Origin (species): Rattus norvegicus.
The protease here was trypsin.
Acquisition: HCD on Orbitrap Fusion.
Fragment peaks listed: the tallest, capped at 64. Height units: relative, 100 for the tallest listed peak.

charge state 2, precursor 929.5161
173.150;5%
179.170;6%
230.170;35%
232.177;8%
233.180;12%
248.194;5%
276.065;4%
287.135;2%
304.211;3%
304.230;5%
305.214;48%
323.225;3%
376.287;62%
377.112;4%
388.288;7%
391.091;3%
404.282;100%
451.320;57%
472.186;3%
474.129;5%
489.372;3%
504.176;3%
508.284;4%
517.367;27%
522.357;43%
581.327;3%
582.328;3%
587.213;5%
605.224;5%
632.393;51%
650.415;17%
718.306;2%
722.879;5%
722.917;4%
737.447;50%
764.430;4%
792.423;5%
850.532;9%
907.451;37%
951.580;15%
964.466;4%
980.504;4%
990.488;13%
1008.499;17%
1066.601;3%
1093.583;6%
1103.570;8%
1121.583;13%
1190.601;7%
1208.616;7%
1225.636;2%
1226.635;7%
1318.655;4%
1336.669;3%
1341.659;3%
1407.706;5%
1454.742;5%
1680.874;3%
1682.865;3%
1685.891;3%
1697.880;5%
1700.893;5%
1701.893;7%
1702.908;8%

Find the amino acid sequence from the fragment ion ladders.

The precursor m/z of 929.5161 at charge 2+ translates to a neutral mass of 1857.018 Da.

y series read C-terminus first; origin at water plus a proton (19.018):
y1 451.320: +432.302 = K(+304.21)
y2 522.357: +71.037 = A
y3 650.415: +128.058 = Q
y4 737.447: +87.032 = S
y5 850.532: +113.085 = L/I
y6 951.580: +101.048 = T
y7 1066.601: +115.021 = D
y8 1226.635: +160.034 = C(+57.02)
y9 1341.659: +115.024 = D
y10 1454.742: +113.083 = L/I
Gap from the last y ion to MH+: 403.28 = V with the terminal +304.21

b series (read from the N-terminus; start 1.007, a proton):
b1 404.282: +403.275 = V with the terminal +304.21
b2 517.367: +113.085 = L/I
b3 632.393: +115.026 = D
b4 792.423: +160.030 = C(+57.02)
b5 907.451: +115.028 = D
b6 1008.499: +101.048 = T
b7 1121.583: +113.084 = L/I
b8 1208.616: +87.033 = S
b9 1336.669: +128.053 = Q
b10 1407.706: +71.037 = A
From the last b ion to the whole peptide (MH+, less water): 432.31 = K(+304.21)

The matched sequence, [TMTpro]-VLDC[Carbamidomethyl]DTISQAK[TMTpro], has a theoretical mass of 1857.016 Da. The steps do not tell L from I, so the letters chosen there are not shown by the ladders.

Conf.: 0.99
Assigned peaks: 276.065 is int(DC[Carbamidomethyl]), 287.135 is int(SQA), 305.214 is whole tag, 376.287 is a1, 377.112 is int(C[Carbamidomethyl]DT), 391.091 is int(DC[Carbamidomethyl]D), 404.282 is b1, 451.320 is y1, 489.372 is a2, 504.176 is int(LDC[Carbamidomethyl]D), 517.367 is b2, 522.357 is y2, 632.393 is b3, 650.415 is y3, 737.447 is y4, 764.430 is a4, 792.423 is b4, 850.532 is y5, 907.451 is b5, 951.580 is y6, 980.504 is a6, 990.488 is b6-18, 1008.499 is b6, 1066.601 is y7, 1093.583 is a7, 1103.570 is b7-18, 1121.583 is b7, 1190.601 is b8-18, 1208.616 is b8, 1226.635 is y8, 1318.655 is b9-18, 1336.669 is b9, 1341.659 is y9, 1407.706 is b10, 1454.742 is y10